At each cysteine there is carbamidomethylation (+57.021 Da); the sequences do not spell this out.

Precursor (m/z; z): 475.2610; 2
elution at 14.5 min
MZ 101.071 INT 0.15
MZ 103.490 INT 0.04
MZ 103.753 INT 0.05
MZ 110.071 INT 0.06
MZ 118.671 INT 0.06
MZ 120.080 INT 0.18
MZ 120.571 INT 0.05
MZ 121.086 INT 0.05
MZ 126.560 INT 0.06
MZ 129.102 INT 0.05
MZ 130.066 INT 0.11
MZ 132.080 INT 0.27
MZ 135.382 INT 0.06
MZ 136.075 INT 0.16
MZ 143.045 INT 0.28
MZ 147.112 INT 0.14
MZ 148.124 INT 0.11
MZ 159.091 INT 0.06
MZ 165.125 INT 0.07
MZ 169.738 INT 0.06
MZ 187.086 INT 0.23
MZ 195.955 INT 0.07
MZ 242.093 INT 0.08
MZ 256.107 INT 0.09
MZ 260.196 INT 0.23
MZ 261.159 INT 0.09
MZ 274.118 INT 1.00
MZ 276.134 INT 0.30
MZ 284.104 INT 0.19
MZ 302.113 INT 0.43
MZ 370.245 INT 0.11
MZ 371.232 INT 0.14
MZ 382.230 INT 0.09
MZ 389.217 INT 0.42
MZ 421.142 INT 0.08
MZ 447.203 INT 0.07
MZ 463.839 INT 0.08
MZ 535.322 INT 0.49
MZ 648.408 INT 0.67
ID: DWIFQLK, 0.90
Modified residues: none
Calculated mass: 948.5069 Da
Precursor error: +0.6 ppm
Matched intensity: 67%
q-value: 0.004
Precursor neutral mass: 948.507 Da
Assigned peaks: y1 = 147.112, y2 = 260.196, y4 = 535.322, y5 = 648.408, b2 = 302.113, y1-H2O = 129.102, y3-H2O = 370.245, y3-NH3 = 371.232, b2-H2O = 284.104, a2 = 274.118, int IF = 261.159, int FQ = 276.134, int IFQ = 389.217, immonium Q = 101.071, immonium F = 120.080, immonium W = 159.091

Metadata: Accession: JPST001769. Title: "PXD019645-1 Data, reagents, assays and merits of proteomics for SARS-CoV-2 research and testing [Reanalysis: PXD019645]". The proteins had been digested by trypsin. Acquisition was done on Orbitrap Fusion Lumos.